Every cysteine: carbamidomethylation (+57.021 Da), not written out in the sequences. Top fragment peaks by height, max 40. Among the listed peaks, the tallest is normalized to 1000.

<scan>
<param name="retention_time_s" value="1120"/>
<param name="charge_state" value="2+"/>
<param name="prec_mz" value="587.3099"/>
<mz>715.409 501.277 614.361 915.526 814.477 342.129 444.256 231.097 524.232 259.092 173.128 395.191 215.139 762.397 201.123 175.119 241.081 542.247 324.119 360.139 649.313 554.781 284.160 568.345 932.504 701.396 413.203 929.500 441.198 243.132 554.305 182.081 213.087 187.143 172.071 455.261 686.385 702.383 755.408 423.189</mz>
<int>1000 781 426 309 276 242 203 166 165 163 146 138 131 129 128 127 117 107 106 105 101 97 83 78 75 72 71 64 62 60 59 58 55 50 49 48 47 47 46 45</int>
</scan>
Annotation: {"175.119": "y1 +R", "444.256": "y4 +PAT", "501.277": "y5 +G", "614.361": "y6 +L", "715.409": "y7 +T", "814.477": "y8 +V", "915.526": "y9 +T", "259.092": "b2 +EE", "360.139": "b3 +T", "241.081": "b2-H2O", "342.129": "b3-H2O", "441.198": "b4-H2O", "542.247": "b5-H2O", "231.097": "a2", "173.128": "int(TV-CO)", "187.143": "int(TL-CO)", "201.123": "int(TV)", "215.139": "int(TL)"}
Assignment: EETVTLGPATR
Estimated probability: 99%
Chemical formula: C49H84N14O19 | Precursor error: +1.3 ppm | Bonds covered: 7 of 10 | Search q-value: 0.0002 | Observed mass: 1172.605 Da

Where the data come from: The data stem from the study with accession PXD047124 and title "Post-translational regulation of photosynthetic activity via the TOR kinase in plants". The sample analysed here came from Nicotiana benthamiana. Sample details: material: leaf; treatment: biotin labelling; time: 30 min; extract: streptavidin enrichment of biotinylated proteins. Proteins were subjected to digestion with trypsin. The fragmentation method was HCD, and the measurements were made on Q Exactive.